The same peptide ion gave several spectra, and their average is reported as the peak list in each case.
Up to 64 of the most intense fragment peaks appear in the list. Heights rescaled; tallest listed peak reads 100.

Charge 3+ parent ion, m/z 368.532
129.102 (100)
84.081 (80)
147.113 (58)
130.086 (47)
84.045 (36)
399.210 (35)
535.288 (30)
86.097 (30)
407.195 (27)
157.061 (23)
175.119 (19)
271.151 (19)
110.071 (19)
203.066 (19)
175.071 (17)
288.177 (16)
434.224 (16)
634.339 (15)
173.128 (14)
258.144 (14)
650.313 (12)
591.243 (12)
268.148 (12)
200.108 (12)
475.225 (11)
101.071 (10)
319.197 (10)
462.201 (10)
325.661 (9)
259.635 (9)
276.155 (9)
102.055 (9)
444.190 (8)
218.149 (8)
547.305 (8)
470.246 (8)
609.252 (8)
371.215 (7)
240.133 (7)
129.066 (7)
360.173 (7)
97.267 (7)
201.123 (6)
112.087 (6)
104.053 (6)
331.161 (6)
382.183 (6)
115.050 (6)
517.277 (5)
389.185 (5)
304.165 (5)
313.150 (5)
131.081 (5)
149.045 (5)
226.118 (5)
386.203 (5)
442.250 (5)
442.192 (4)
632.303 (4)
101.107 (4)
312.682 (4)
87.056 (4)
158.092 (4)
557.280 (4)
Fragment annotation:
129.10 y(1)-H2O
84.08 imm(K-NH3)
147.11 y(1)
130.09 y(1)-NH3
84.05 imm(Q-NH3)
399.21 b(3)
86.10 imm(L/I)
271.15 b(2)
434.22 y(4)
634.34 y(6)
200.11 b(3)^2+
101.07 imm(Q)
319.20 y(3)
218.15 y(2)
547.31 y(5)
470.25 b(4)
371.22 a(3)
201.12 y(2)-NH3
112.09 imm(R-NH3)
382.18 b(3)-NH3
442.25 a(4)
101.11 imm(K)
87.06 imm(N)
557.28 b(5)
What it could be:
#1 RNQASLDTAK, 99%
Mods: none; Molecular formula: C44H78N16O17; Calculated mass: 1102.5731 Da; Matched intensity: 57%; Protein match: Macrolide export protein MacA (macA, P75830); Protein positions: 169-178; Taxon: Escherichia coli

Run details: Sample: Escherichia coli. Fragmentation | HCD.